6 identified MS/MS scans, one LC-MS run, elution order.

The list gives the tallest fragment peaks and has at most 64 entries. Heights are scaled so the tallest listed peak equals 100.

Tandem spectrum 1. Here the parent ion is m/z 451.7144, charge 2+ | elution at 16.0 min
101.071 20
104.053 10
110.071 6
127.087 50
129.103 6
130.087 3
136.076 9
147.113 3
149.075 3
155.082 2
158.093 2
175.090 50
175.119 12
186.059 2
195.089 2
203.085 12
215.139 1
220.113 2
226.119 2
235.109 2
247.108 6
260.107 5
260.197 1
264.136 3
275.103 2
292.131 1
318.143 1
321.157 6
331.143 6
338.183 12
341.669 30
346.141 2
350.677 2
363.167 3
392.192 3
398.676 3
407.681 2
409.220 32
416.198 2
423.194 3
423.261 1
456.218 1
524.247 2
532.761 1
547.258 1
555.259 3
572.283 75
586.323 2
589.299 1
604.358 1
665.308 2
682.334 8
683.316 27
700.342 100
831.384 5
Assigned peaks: 175.119: y1 +R; 338.183: y2 +Y; 409.220: y3 +A; 572.283: y4 +Y; 700.342: y5 +Q; 350.677: y5++; 831.384: y6 +M; 416.198: y6++; 203.085: b2 +AM; 331.143: b3 +Q; 158.093: y1-NH3; 321.157: y2-NH3; 392.192: y3-NH3; 555.259: y4-NH3; 683.316: y5-NH3; 407.681: y6-NH3++; 175.090: a2; 235.109: internal-YA; 260.107: internal-MQ; 264.136: internal-QY-CO; 292.131: internal-QY; 363.167: internal-QYA; 101.071: imm(Q); 104.053: imm(M); 136.076: imm(Y)
Possible sequences: {"AMQYAYR": "high"}
Mass error: +2.9 ppm | Measured neutral mass: 901.414 Da | Order not shown by the fragments: none

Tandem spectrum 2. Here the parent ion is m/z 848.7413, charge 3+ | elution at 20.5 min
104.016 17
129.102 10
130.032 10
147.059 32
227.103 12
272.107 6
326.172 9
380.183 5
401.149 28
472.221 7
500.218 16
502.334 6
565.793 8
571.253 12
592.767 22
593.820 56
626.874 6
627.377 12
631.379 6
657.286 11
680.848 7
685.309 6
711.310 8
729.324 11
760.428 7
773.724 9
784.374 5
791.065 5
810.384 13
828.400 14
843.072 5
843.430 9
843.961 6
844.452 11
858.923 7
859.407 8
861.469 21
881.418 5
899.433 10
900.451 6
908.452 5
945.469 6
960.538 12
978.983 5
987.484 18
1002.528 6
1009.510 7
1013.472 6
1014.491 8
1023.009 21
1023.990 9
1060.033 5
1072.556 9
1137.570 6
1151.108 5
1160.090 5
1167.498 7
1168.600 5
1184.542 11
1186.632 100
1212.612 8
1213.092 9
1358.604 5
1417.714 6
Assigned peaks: 502.334: y4; 631.379: y5 +E; 760.428: y6 +E; 861.469: y7 +T; 960.538: y8 +V; 1186.632: y10 +PE; 593.820: y10++; 680.848: y11++ +C[+71.0371]; 1417.714: y12 +G; 858.923: y15++ +ANN; 908.452: y16++ +V; 987.484: y18++ +GT; 1023.009: y19++ +A; 272.107: b2 +C[+71.0371]P; 401.149: b3 +E; 500.218: b4 +V; 571.253: b5 +A; 729.324: b7 +GT; 828.400: b8 +V; 899.433: b9 +A; 1013.472: b10 +N; 1184.542: b12 +NG; 129.102: y1-H2O; 844.452: y7-NH3; 978.983: y18-NH3++; 1014.491: y19-NH3++; 711.310: b7-H2O; 810.384: b8-H2O; 881.418: b9-H2O; 1167.498: b12-NH3; 147.059: a1; 472.221: a4; 843.072: parent-NH3+++; 227.103: internal-PE; 326.172: internal-PEV; 685.309: internal-PEVTEE
Possible sequences: {"C[+71.0371]PEVAGTVANNGC[+71.0371]PEVTEEVQKK": "fairly high"}
Measured neutral mass: 2543.202 Da

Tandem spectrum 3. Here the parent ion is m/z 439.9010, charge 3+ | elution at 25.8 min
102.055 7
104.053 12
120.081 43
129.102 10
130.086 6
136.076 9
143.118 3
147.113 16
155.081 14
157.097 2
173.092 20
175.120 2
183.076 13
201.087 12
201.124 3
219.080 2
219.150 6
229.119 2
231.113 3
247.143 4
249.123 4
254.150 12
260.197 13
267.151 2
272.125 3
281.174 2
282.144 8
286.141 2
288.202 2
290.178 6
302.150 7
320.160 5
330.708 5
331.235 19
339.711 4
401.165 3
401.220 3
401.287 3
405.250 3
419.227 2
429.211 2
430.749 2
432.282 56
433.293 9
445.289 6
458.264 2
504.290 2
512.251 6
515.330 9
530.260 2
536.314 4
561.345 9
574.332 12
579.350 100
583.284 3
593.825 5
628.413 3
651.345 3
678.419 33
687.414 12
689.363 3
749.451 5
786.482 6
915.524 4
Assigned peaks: 147.113: y1 +K; 445.289: y4 +AAR; 574.332: y5 +E; 687.414: y6 +L; 786.482: y7 +V; 915.524: y8 +E; 458.264: y8++; 536.314: y10++ +GV; 593.825: y11++ +D; 129.102: y1-H2O; 130.086: y1-NH3; 219.080: a2; 102.055: imm(E); 104.053: imm(M)
Possible sequences: {"MDGVEVLEAARK": "fairly high"}
Mass error: +4.0 ppm | Measured neutral mass: 1316.681 Da | Order not shown by the fragments: G3-V4, A9-R11
Probable co-eluting peptide: EAVFTALK, charge 2, m/z 439.75; its peaks: 201.087: b2; 260.197: y2; 331.235: y3; 432.282: y4; 579.350: y5; 678.419: y6; 749.451: y7

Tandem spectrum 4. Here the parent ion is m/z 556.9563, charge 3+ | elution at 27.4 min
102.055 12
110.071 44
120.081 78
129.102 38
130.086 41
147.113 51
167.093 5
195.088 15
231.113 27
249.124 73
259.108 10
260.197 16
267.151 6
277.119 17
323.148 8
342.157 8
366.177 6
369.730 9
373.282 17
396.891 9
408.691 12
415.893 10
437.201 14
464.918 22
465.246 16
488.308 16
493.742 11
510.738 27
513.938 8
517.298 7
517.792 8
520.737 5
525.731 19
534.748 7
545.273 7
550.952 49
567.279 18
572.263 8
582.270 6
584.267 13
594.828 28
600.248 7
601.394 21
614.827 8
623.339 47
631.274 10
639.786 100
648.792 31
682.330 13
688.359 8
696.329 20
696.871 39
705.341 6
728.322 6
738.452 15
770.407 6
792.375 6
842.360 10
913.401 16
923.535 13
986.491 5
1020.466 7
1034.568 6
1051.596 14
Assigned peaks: 147.113: y1 +K; 260.197: y2 +L; 373.282: y3 +L; 488.308: y4 +D; 601.394: y5 +I; 738.452: y6 +H; 369.730: y6++; 923.535: y8 +NA; 1051.596: y9 +Q; 594.828: y10++ +H; 623.339: y11++ +G; 415.893: y11+++; 696.871: y12++ +F; 464.918: y12+++; 770.407: y13++ +F; 513.938: y13+++; 277.119: b2 +EF; 648.792: b11++; 705.341: b12++ +L; 129.102: y1-H2O; 130.086: y1-NH3; 1034.568: y9-NH3; 517.298: y9-H2O++; 614.827: y11-NH3++; 688.359: y12-NH3++; 259.108: b2-H2O; 728.322: b6-H2O; 842.360: b7-H2O; 913.401: b8-H2O; 525.731: b9-H2O++; 582.270: b10-H2O++; 639.786: b11-H2O++; 696.329: b12-H2O++; 102.055: a1; 249.124: a2; 550.952: parent-H2O+++; 167.093: internal-GH-CO; 195.088: internal-GH; 323.148: internal-GHQ; 342.157: internal-FGH; 366.177: internal-HID; 110.071: imm(H); 120.081: imm(F)
Possible sequences: {"EFFGHQNAHIDLLK": "high"}
Mass error: +3.0 ppm | Measured neutral mass: 1667.847 Da | Order not shown by the fragments: N7-A8

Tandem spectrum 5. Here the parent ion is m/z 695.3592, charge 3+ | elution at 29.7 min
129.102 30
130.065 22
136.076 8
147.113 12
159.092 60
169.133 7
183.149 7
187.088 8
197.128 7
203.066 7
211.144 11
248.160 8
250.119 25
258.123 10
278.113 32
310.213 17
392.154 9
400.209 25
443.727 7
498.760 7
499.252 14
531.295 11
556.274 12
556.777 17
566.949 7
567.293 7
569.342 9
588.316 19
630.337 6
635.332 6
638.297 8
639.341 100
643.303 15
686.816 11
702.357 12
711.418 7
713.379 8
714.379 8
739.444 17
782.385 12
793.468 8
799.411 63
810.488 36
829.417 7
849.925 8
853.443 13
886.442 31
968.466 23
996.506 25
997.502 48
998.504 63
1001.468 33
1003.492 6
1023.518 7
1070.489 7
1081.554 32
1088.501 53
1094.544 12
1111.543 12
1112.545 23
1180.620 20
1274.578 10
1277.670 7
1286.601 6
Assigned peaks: 147.113: y1 +K; 248.160: y2 +T; 531.295: y4 +PW; 588.316: y5 +G; 702.357: y6 +N; 799.411: y7 +P; 400.209: y7++; 886.442: y8 +S; 443.727: y8++; 1001.468: y9 +D; 1088.501: y10 +S; 1274.578: y11 +W; 569.342: b5; 739.444: b7 +GL; 810.488: b8 +A; 129.102: y1-H2O; 782.385: y7-NH3; 1070.489: y10-H2O; 211.144: b2-NH3; 793.468: b8-NH3; 1180.620: b11-H2O; 159.092: imm(W)
Possible sequences: {"VKNQVGLAWSDSPNGPWTK": "high"}
Mass error: +3.4 ppm | Measured neutral mass: 2083.056 Da | Order not shown by the fragments: V1-V5, G6-L7, P16-W17

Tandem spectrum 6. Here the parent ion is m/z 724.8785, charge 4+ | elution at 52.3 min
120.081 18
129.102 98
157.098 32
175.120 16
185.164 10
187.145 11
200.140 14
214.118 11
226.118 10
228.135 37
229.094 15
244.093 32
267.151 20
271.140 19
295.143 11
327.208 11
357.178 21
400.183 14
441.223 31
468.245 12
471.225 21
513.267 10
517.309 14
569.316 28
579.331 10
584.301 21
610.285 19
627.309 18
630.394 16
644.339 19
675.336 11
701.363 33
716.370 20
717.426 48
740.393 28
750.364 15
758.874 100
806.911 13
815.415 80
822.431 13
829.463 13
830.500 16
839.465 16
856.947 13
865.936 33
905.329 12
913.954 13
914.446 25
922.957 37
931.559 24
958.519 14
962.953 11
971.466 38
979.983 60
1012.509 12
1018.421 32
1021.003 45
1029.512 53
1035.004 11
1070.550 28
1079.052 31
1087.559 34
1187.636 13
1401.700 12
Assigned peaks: 175.120: y1 +R; 441.223: y3 +HE; 569.316: y4 +K; 829.463: y6 +LF; 958.519: y7 +E; 1087.559: y8 +E; 644.339: y10++ +TV; 1401.700: y11 +N; 701.363: y11++; 758.874: y12++ +D; 815.415: y13++ +L; 865.936: y14++ +T; 922.957: y15++ +N; 979.983: y16++ +N; 1029.512: y17++ +V; 1079.052: y18++ +V; 157.098: b2 +GV; 271.140: b3 +N; 400.183: b4 +E; 513.267: b5 +L; 627.309: b6 +N; 740.393: b7 +I; 839.465: b8 +V; 750.364: y12-NH3++; 806.911: y13-NH3++; 856.947: y14-H2O++; 913.954: y15-H2O++; 914.446: y15-NH3++; 971.466: y16-NH3++; 1021.003: y17-NH3++; 1070.550: y18-NH3++; 610.285: b6-NH3; 822.431: b8-NH3; 129.102: a2; 200.140: internal-LN-CO; 214.118: internal-VN; 228.135: internal-LN; 229.094: internal-NN; 244.093: internal-NE; 357.178: internal-NEL; 120.081: imm(F)
Possible sequences: {"GVNELNIVVNNTLDNTVEELFKHER": "high"}
Mass error: +4.2 ppm | Measured neutral mass: 2895.485 Da | Order not shown by the fragments: G1-V2, T16-V17, L20-F21, H23-E24

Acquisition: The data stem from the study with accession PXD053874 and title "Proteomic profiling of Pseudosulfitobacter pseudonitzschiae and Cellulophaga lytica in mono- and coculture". The study covers Cellulophaga lytica and Pseudosulfitobacter pseudonitzschiae. Sample conditions: material: cells from agar colonies; medium: RMAR agar (1.2% agar). Digest: trypsin. Note that the data were acquired on Orbitrap Exploris 480 with HCD fragmentation.